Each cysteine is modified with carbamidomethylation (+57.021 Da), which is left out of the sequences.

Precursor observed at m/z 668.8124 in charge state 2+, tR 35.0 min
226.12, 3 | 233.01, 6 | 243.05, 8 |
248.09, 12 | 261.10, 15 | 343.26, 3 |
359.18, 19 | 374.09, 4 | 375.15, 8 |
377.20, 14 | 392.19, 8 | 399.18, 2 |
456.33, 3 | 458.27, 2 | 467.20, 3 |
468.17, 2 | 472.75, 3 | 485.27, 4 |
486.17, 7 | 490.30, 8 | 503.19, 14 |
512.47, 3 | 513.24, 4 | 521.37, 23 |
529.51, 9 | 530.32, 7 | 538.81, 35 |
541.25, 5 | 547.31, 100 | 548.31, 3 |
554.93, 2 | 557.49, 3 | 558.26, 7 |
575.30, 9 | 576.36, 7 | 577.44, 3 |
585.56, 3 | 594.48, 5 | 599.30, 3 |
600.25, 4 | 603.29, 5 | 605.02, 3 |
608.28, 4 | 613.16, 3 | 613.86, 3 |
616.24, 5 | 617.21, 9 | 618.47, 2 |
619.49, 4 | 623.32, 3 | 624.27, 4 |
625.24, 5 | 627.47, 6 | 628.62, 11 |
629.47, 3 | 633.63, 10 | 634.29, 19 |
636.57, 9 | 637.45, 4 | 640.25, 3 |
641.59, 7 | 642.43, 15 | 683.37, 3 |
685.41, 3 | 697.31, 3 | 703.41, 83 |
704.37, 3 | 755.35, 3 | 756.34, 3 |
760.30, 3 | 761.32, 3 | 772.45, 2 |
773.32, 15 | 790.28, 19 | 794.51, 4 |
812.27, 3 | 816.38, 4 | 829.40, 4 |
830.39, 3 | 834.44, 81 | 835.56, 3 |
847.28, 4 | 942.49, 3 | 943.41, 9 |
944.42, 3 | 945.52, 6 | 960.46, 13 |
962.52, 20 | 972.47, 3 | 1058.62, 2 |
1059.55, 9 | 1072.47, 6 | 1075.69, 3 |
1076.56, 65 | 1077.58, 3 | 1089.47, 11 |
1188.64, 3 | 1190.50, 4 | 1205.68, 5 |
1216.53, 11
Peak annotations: 248.09 is y2 +TK, 377.20 is y3 +E, 490.30 is y4 +L, 547.31 is y5 +G, 703.41 is y6 +K(fo), 834.44 is y7 +M, 962.52 is y8 +Q, 1076.56 is y9 +N, 538.81 is y9++, 1205.68 is y10 +E, 261.10 is b2 +ME, 375.15 is b3 +N, 503.19 is b4 +Q, 634.29 is b5 +M, 790.28 is b6 +K(fo), 847.28 is b7 +G, 960.46 is b8 +L, 1089.47 is b9 +E, 1190.50 is b10 +T, 359.18 is y3-H2O, 685.41 is y6-H2O, 945.52 is y8-NH3, 1058.62 is y9-H2O, 1059.55 is y9-NH3, 243.05 is b2-H2O, 485.27 is b4-H2O, 486.17 is b4-NH3, 616.24 is b5-H2O, 617.21 is b5-NH3, 773.32 is b6-NH3, 829.40 is b7-H2O, 942.49 is b8-H2O, 943.41 is b8-NH3, 1072.47 is b9-NH3, 233.01 is a2, 548.31 is y5 M+1, 704.37 is y6 M+1, 835.56 is y7 M+1, 1077.58 is y9 M+1
Peptide: MENQMK(fo)GLETK
Match confidence: 0.90
Mods: formylation on K6; Chemical formula: C54H93N15O20S2; Calculated mass: 1335.6163 Da; Error: -4.5 ppm; Cleavages seen: 10 of 10; Precursor neutral mass: 1335.610 Da; Order not shown by the fragments: none

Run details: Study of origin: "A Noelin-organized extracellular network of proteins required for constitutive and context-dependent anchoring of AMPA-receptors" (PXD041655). The study's record names Mus musculus and Rattus norvegicus. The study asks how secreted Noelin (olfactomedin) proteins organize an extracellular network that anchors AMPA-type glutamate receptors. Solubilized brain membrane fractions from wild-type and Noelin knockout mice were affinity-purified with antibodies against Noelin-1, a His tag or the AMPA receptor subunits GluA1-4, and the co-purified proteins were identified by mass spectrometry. Experimental condition: method: Orbitrap Elite, nanoLC-MS/MS, CID top-10, positive; genotype: wild type; treatment: affinity purification with anti-His-tag antibody. enzyme=trypsin. Acquired with CID fragmentation. The fragment scans are low resolution (about ±0.5 m/z).